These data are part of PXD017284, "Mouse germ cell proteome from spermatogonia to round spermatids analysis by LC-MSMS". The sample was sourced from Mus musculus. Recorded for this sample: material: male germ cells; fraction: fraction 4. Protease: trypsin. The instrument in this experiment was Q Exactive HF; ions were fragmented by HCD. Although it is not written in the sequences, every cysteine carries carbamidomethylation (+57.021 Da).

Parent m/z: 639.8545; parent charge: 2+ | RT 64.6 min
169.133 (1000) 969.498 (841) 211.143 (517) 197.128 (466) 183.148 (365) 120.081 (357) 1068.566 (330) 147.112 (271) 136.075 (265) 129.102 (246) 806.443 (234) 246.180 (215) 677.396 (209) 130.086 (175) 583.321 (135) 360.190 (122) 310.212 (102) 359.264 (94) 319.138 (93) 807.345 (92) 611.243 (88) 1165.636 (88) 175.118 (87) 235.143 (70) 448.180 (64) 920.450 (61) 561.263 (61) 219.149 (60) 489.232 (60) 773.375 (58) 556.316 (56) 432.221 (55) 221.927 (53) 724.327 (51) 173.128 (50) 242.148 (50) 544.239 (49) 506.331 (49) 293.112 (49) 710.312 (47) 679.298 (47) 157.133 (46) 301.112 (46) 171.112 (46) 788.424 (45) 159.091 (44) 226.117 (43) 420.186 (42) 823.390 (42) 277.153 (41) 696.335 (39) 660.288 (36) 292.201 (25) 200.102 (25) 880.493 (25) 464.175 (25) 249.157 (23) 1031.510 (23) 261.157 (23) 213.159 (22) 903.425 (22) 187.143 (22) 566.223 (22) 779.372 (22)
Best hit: LPVYEGNFIVK
P(correct): 99%
Matched intensity: 80%; Cleavages seen: 8 of 10; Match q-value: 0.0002; From protein: Lysosomal alpha-mannosidase (Man2b1, O09159); Neutral mass: 1277.694 Da; Order not fixed by the main ion series: L1-P2, G6-N7
Assignments:
immonium F 120.081
y1-18 129.102
y1-17 130.086
immonium Y 136.075
y1 147.112
internal-PV-28 169.133
a2 183.148
internal-PV 197.128
b2 211.143
internal-IV 213.159
y2 246.180
internal-FI 261.157
b3-18 292.201
internal-YE 293.112
internal-EGN 301.112
b3 310.212
internal-GNF 319.138
y3 359.264
internal-PVY 360.190
internal-GNFI 432.221
internal-EGNF 448.180
internal-YEGN 464.175
internal-PVYE 489.232
y4 506.331
y6 677.396
b7 773.375
y7-18 788.424
y7 806.443
b8-17 903.425
b8 920.450
y8 969.498
y9 1068.566